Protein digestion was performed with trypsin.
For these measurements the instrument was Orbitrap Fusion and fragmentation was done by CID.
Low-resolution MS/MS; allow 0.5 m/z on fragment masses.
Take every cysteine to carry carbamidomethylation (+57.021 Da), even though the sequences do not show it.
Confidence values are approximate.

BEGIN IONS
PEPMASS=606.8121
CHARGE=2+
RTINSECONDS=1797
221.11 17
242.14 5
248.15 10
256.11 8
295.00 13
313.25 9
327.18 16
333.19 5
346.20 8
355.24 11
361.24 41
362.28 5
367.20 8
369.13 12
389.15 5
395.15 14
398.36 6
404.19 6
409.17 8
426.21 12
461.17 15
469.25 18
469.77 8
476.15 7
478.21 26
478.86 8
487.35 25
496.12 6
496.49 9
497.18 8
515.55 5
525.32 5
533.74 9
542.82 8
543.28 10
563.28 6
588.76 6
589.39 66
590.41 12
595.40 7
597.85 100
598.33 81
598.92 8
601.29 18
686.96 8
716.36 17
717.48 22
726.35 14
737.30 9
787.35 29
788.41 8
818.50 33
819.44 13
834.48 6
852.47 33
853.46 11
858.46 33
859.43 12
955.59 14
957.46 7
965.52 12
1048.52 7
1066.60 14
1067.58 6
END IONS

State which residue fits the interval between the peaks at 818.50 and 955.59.
The difference is 137.09, which corresponds to histidine (H), residue mass 137.06.

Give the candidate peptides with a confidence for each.
#1 GAEHTQLDLTK, probability 0.99

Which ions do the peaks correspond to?
248.15 (y2); 361.24 (y3); 589.39 (y5); 717.48 (y6); 818.50 (y7); 955.59 (y8); 542.82 (y9²⁺); 395.15 (b4); 496.12 (b5); 737.30 (b7); 852.47 (b8); 965.52 (b9); 1066.60 (b10); 478.21 (b5-H2O); 834.48 (b8-H2O); 1048.52 (b10-H2O); 367.20 (a4); 597.85 (parent-H2O²⁺); 362.28 (y3 isotope); 590.41 (y5 isotope); 819.44 (y7 isotope); 853.46 (b8 isotope)

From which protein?
Uncharacterized protein (AB1Y20_012707, A0AB34ILC9), residues 436 to 446.

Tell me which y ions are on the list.
y2, y3, y5, y6, y7, y8 and y9.